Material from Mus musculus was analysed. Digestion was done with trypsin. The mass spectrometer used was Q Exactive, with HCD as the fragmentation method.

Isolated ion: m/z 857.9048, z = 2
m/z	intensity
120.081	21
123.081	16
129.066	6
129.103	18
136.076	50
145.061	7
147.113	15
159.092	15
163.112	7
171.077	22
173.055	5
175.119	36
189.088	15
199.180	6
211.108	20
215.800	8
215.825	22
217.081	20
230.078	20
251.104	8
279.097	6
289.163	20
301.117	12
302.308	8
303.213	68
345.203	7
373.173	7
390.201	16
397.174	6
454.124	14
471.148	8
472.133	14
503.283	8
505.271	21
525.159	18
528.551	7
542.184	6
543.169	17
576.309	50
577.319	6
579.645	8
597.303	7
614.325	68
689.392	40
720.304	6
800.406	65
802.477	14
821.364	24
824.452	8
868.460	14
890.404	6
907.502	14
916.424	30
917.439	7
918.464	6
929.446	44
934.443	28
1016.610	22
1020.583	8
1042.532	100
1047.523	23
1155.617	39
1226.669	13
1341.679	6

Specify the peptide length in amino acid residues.
The peptide is 15 residues long.

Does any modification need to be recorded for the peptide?
Nope.

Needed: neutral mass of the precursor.
Using (m/z − 1.00728) × 2, the mass is 1713.795 Da.

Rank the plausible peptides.
1. SGDNDAILEWPVENR	99%

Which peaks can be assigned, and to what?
{"145.061": "b2", "159.092": "imm W", "175.119": "y1", "289.163": "y2", "301.117": "int NDA", "471.148": "b5-H2O", "472.133": "b5-NH3", "542.184": "b6-H2O", "543.169": "b6-NH3", "597.303": "y5-NH3", "614.325": "y5", "800.406": "y6", "929.446": "y7", "1042.532": "y8", "1155.617": "y9", "1341.679": "y11"}

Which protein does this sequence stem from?
Meprin A subunit alpha (Mep1a, P28825), residues 491 to 505.

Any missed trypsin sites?
Missed cleavages: none.